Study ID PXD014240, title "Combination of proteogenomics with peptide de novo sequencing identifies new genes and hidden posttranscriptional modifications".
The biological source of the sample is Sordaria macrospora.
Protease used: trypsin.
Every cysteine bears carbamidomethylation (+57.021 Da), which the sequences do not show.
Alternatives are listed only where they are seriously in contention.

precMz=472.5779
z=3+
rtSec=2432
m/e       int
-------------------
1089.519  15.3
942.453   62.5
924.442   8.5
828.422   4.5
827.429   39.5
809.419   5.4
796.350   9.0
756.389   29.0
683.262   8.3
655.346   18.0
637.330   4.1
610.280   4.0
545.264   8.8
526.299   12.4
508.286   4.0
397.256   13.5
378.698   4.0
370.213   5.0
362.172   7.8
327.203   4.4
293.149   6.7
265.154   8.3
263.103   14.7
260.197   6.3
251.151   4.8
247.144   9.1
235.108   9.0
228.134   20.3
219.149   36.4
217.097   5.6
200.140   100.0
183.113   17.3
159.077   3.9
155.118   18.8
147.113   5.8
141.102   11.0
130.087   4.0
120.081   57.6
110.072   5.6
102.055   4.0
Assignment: NIVFDATEEHLK
Confidence: 99%
Other candidates: none in contention
Elemental formula: C63H98N16O21 | Error: +1.9 ppm | Cleavages seen: 10 of 11 | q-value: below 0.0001 | Neutral mass: 1414.712 Da | Order taken from the database: N1-I2
Interpreted peaks: 102.06 immonium E; 110.07 immonium H; 120.08 immonium F; 130.09 y1-17; 147.11 y1; 200.14 a2; 219.15 internal-VF-28; 228.13 b2; 235.11 internal-FD-28; 247.14 internal-VF; 251.15 internal-HL; 260.20 y2; 263.10 internal-FD; 327.20 b3; 362.17 internal-VFD; 378.70 y6(2+); 397.26 y3; 508.29 y4-18; 526.30 y4; 545.26 y9(2+); 637.33 y5-18; 655.35 y5; 756.39 y6; 809.42 y7-18; 827.43 y7; 924.44 y8-18; 942.45 y8; 1089.52 y9